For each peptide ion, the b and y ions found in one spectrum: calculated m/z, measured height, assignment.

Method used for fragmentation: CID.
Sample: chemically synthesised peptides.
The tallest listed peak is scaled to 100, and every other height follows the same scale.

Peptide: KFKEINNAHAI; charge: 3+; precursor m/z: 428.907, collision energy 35
132.10 5 y1
203.14 16 y2
276.17 4 b2
320.16 2 y6^2+
323.70 3 b5^2+
340.20 5 y3
376.71 3 y7^2+
404.27 2 b3
411.24 20 y4
473.26 1 b8^2+
505.27 10 y9^2+
525.28 18 y5
533.31 49 b4
541.79 51 b9^2+
577.31 79 b10^2+
578.81 100 y10^2+
639.32 8 y6
646.39 2 b5
752.40 1 y7
881.45 4 y8

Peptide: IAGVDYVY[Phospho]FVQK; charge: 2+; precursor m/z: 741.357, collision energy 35
242.15 7 b3
275.17 8 y2
341.22 30 b4
374.24 18 y3
432.21 7 y6^2+
456.25 10 b5
513.74 3 y7^2+
521.31 54 y4
571.25 13 y8^2+
620.79 17 y9^2+
649.30 37 y10^2+
684.82 83 y11^2+
718.38 42 b7
764.34 5 y5
863.41 4 y6
961.41 25 b8
1026.47 36 y7
1108.48 18 b9
1141.50 100 y8
1207.54 16 b10
1240.56 10 y9
1297.59 30 y10
1335.60 11 b11
1368.62 3 y11

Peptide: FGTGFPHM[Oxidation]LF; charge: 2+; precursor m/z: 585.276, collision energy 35
166.09 7 y1
205.10 3 b2
279.17 3 y2
306.14 5 b3
363.17 3 b4
404.20 1 y6^2+
426.21 4 y3
432.71 1 y7^2+
446.19 5 b8^2+
483.23 16 y8^2+
502.74 100 b9^2+
510.23 18 b5
511.74 11 y9^2+
563.26 14 y4
607.29 2 b6
660.32 63 y5
744.35 4 b7
807.39 8 y6
864.41 12 y7
891.38 5 b8
965.45 4 y8
1004.47 38 b9
1022.48 3 y9

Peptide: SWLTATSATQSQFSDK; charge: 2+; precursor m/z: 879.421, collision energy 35
262.14 6 y2
274.12 9 b2
349.17 21 y3
387.20 9 b3
470.72 9 y8^2+
488.25 12 b4
496.24 42 y4
559.29 12 b5
600.28 12 y11^2+
624.30 33 y5
635.80 18 y12^2+
660.34 12 b6
686.32 18 y13^2+
711.33 91 y6
742.86 27 y14^2+
747.37 27 b7
818.40 27 b8
835.90 24 y15^2+
839.39 42 y7
919.45 12 b9
940.44 100 y8
1011.47 91 y9
1047.51 45 b10
1098.51 76 y10
1134.54 18 b11
1199.55 85 y11
1262.60 30 b12
1270.59 36 y12
1371.64 48 y13
1409.67 15 b13
1484.72 12 y14
1496.70 15 b14
1611.73 15 b15